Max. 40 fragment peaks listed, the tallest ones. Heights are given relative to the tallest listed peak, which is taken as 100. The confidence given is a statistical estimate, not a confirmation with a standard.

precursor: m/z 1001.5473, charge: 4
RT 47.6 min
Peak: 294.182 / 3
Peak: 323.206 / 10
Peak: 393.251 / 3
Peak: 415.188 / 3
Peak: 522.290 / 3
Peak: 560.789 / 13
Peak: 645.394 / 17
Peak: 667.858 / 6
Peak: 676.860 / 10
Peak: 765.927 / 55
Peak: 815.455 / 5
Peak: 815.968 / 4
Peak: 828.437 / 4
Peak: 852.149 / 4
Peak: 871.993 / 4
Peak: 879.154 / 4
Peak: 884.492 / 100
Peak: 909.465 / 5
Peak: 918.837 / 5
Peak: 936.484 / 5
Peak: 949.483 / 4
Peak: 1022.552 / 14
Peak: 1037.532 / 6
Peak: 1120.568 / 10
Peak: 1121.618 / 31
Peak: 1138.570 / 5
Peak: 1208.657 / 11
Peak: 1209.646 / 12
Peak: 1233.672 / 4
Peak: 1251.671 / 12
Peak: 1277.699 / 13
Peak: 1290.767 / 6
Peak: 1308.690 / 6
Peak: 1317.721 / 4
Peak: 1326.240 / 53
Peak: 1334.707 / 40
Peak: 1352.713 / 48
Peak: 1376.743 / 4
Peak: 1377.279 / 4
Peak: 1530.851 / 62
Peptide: GASQAVATHLTTLTPPVVENSSVLVPPKPQVLSSYSLSK
Confidence in the match: 90%
Share of listed intensity explained: 86%
Cleavages seen: 11 of 38
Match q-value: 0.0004
Protein: Cytochrome b-c1 complex subunit Rieske, mitochondrial (NEZAVI_LOCUS2735, A0A9P0H3J4)
Species: Nezara viridula
Measured neutral mass: 4002.160 Da
Matched peaks: 1208.657 is y11, 1530.851 is y14, 765.927 is y14++, 815.455 is y15++, 871.993 is y16++, 1277.699 is y24++, 852.149 is y24+++, 1326.240 is y25++, 884.492 is y25+++, 1376.743 is y26++, 415.188 is b5, 936.484 is b10, 1037.532 is b11, 1138.570 is b12, 1251.671 is b13, 1352.713 is b14, 676.860 is b14++, 1121.618 is y21-NH3++, 1317.721 is y25-NH3++, 1120.568 is b12-H2O, 560.789 is b12-H2O++, 1233.672 is b13-H2O, 1334.707 is b14-H2O, 667.858 is b14-H2O++, 294.182 is internal PPV, 323.206 is internal PPK, 393.251 is internal PPVV, 522.290 is internal PPVVE

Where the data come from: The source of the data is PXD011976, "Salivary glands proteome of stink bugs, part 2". Sample: Nezara viridula. Salivary gland proteomes of two phytophagous stink bugs, the invasive brown marmorated stink bug and the native southern green stink bug, were characterised by LC-MS/MS to compare salivary protein functions relevant to plant-insect interactions. This part of the dataset holds the southern green stink bug sample. The sample: material: salivary glands; sex and stage: mature female; extract: soluble protein extract, trypsin digest. The proteins had been digested by trypsin. The data come from Q Exactive Plus.